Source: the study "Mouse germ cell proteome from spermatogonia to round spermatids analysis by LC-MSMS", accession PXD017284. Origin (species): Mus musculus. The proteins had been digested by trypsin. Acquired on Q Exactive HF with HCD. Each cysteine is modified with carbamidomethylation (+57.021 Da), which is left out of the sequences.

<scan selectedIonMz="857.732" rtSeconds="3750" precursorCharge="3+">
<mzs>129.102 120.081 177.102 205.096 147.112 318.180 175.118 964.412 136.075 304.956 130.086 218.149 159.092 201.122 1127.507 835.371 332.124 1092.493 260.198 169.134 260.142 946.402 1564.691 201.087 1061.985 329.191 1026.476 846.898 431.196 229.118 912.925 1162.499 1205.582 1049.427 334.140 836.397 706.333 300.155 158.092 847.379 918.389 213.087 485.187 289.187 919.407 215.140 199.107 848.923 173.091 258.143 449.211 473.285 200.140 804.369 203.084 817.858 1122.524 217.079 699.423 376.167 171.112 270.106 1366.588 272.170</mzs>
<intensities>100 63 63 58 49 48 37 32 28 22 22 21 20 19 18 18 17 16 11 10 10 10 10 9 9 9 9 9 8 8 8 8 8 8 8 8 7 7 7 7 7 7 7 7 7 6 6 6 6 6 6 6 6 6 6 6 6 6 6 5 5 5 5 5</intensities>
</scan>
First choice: GFIMAEVMKDEDLKEESSENAAK
Confidence in the match: very high, 99%
PTMs: none
Elemental formula: C108H175N27O41S2
Theoretical neutral mass: 2570.1880 Da
Cleavages seen: 14 of 22
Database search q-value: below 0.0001
Protein's organism: Mus musculus
Neutral mass: 2570.174 Da
Order not shown by the fragments: G1-F2, E6-M8, E11-D12, L13-K14, S17-N20
Peak identities:
129.102,y1-H2O+
120.081,imm F
177.102,a2+
205.096,b2+
147.112,y1+
318.180,b3+
964.412,y9+
130.086,y1-NH3+
218.149,y2+
201.122,y2-NH3+
1127.507,y20++
835.371,y8+
332.124,int. MAE
260.142,int. MK
946.402,y9-H2O+
1564.691,y14+
201.087,int. AE
1061.985,y19++
1026.476,y18++
846.898,y15++
431.196,int. MAEV
229.118,int. EV
1205.582,y11+
706.333,y7+
300.155,int. AEV
289.187,y3+
173.091,int. AE-CO
258.143,int. KE
200.140,y2-H2O+
203.084,int. MA
1122.524,b10+
217.079,int. ES
1366.588,b12+